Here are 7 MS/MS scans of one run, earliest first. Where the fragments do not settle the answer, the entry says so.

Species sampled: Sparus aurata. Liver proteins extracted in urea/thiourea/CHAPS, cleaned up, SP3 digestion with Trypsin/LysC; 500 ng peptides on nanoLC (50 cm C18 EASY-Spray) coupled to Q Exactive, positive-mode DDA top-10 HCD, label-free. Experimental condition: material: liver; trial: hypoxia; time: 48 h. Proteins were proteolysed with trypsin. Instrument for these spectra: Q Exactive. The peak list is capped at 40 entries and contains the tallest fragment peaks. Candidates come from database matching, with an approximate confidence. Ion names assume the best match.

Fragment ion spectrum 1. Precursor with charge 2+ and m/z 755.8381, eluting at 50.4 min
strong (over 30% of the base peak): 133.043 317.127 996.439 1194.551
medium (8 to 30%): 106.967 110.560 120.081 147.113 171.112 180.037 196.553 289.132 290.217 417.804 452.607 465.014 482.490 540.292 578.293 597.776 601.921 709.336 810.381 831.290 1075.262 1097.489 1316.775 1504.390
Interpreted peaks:
  147.11 y1 +K
  578.29 y5
  709.34 y6 +M
  810.38 y7 +T
  996.44 y9 +GE
  1097.49 y10 +T
  1194.55 y11 +P
  597.78 y11²⁺
  317.13 b3 +VGC(+57.02)
  289.13 a3
  133.04 Imm-C(cam)
Best candidate: VGC(+57.02)PTGETMASC(+57.02)LK (99%)

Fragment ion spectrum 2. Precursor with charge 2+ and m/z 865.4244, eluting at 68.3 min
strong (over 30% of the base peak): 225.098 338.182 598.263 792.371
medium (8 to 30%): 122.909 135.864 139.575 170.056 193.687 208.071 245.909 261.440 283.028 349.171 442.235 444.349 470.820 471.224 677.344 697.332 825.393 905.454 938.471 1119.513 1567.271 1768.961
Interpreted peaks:
  792.37 y6
  905.45 y7 +L
  825.39 b8
  938.47 b9 +L
Best candidate: NITNSHSALRNSMER (60%) or another sequence or form (40%)

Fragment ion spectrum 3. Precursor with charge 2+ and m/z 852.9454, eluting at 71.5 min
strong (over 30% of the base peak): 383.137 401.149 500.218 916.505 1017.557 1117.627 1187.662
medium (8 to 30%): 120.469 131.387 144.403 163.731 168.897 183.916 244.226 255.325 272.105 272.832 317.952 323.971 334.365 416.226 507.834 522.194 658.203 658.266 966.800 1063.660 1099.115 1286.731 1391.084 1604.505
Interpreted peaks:
  916.51 y9
  1017.56 y10 +T
  1187.66 y12 +AV
  1286.73 y13 +V
  401.15 b4-H2O
  500.22 b5-H2O
Best candidate: EMGTVAVTPTGQSLSVK (90%)

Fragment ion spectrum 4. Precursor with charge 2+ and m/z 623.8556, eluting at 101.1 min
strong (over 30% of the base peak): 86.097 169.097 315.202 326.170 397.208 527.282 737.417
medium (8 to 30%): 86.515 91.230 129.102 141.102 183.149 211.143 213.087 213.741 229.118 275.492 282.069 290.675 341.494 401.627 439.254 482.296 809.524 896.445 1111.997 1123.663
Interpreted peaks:
  315.20 y3 +PAK
  527.28 y5 +PD
  737.42 y7 +PI
  169.10 b2 +AP
  397.21 b4 +LD
  129.10 y1-H2O
  141.10 a2
  183.15 int(PL-CO)
  211.14 int(PL)
  213.09 int(PD)
  229.12 int(LD)
  326.17 int(PLD)
  439.25 int(PLDI)
  86.10 Imm-L/I
Best candidate: APLDIPIPDPAK (90%)

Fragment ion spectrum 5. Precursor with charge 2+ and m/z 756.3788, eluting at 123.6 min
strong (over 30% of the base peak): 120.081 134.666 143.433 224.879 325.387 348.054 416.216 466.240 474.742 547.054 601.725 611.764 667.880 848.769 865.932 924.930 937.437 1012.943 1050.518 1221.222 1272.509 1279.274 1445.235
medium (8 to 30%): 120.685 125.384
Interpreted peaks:
  466.24 y4
  937.44 y8
  1050.52 y9 +I
  120.08 Imm-F
Best candidate: ISNFINELDSGFR (90%)

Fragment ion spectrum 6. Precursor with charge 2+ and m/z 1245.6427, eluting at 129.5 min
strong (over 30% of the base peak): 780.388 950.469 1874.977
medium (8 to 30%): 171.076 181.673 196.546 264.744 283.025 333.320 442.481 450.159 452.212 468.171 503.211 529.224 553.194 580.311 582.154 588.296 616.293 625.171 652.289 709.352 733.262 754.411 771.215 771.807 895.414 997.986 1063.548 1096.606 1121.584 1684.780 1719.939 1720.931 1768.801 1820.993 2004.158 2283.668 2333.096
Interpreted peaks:
  580.31 y5
  709.35 y6 +E
  780.39 y7 +A
  895.41 y8 +D
  1121.58 y10 +LL
  1720.93 y16
  1874.98 y18 +PG
  503.21 b5
  616.29 b6 +L
  588.30 a6
Best candidate: QEGSTLPGTQATVVLLDAEYGNVK (90%)

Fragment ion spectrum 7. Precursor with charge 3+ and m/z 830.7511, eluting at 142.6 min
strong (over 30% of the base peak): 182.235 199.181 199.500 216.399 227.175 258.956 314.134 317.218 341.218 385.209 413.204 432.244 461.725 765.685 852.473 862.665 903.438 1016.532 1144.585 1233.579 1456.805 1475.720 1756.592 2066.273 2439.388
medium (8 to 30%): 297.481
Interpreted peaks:
  317.22 y3 +GLK
  432.24 y4 +D
  903.44 y8
  1016.53 y9 +I
  1233.58 y11 +GC(+57.02)
  1475.72 y13 +EL
  227.18 b2 +II
  341.22 b3 +N
  852.47 b8
  1144.59 b10 +YE
  199.18 a2
  314.13 int(PTD)
  413.20 int(VPTD)
Best candidate: IINVPTDVYELGC(+57.02)IQDVEDGLK (90%)